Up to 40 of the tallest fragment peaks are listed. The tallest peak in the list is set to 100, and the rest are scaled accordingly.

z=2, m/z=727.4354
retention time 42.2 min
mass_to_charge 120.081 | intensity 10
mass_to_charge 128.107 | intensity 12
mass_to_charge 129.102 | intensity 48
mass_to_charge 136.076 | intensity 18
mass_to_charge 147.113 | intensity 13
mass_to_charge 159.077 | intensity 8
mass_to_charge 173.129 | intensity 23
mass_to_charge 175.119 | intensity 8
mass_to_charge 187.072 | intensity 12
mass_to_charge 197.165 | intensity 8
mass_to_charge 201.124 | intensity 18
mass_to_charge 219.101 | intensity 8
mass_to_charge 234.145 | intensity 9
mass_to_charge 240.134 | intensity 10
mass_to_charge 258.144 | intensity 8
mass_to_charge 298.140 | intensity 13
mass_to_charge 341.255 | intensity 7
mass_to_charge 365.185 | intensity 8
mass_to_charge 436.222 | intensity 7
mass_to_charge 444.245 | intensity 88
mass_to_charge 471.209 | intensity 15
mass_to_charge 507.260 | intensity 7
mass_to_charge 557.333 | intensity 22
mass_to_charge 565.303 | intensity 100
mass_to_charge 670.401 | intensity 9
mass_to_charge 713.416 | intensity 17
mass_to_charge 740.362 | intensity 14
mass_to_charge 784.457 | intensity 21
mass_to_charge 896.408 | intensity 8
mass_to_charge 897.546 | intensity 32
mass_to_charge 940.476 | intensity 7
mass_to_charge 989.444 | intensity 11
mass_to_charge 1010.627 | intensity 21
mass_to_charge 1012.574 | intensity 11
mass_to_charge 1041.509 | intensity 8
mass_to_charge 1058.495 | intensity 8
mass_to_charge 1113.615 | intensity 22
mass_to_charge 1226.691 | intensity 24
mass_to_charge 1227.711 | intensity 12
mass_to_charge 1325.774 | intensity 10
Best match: KVITDIAGVIPAEK
Est. probability: 0.99
Modifications: none | Molecular formula: C66H116N16O20 | Monoisotopic mass: 1452.8552 Da | Precursor mass error: +0.7 ppm | Intensity explained: 51% | Bond coverage: 10 of 13 | Taxon: Homo sapiens | Stretches of unproven order: G8-V9, P11-E13
Assignments:
  147.113 y1
  444.245 y4
  713.416 y7
  784.457 y8
  1012.574 y10
  1113.615 y11
  1226.691 y12
  1325.774 y13
  341.255 b3
  557.333 b5
  670.401 b6
  897.546 b9
  1010.627 b10
  129.102 y1-H2O
  258.144 y2-H2O
  298.140 internal PAE

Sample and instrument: In terms of species, the sample is from Homo sapiens. Method used for fragmentation: HCD.